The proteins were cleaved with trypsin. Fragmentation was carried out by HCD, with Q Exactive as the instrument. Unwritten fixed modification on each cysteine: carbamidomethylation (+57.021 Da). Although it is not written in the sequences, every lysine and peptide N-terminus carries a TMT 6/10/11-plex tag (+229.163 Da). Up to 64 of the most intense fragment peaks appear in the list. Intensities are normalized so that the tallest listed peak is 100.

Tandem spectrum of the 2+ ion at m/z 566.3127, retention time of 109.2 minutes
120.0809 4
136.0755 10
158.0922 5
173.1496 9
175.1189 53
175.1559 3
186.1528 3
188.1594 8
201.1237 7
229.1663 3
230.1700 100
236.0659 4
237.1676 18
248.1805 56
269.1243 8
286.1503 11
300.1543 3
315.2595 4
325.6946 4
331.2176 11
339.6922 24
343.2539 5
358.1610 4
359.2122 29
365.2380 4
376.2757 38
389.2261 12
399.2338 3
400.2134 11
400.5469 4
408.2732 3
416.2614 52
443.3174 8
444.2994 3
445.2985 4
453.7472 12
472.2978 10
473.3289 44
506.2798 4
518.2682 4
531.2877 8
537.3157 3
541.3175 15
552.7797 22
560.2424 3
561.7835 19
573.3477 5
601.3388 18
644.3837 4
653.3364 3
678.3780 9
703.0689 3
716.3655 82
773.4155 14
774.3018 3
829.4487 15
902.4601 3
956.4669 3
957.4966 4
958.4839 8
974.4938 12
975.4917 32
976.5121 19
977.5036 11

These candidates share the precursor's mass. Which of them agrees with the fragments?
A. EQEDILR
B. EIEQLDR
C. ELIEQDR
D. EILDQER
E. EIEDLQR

Answer: E, EIEDLQR. Matched fragment ions of the b and y series: 4 for A, 7 for B, 5 for C, 5 for D and 9 for E.

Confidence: 99%
Annotation: 158.09: y(1)-NH3, 175.12: y(1), 230.17: tag ion, 286.15: y(2)-NH3, 331.22: a(1), 358.16: int IED, 359.21: b(1), 399.23: y(3)-NH3, 416.26: y(3), 444.30: a(2), 472.30: b(2), 531.29: y(4), 573.35: a(3), 601.34: b(3), 716.37: b(4), 773.42: y(6), 829.45: b(5)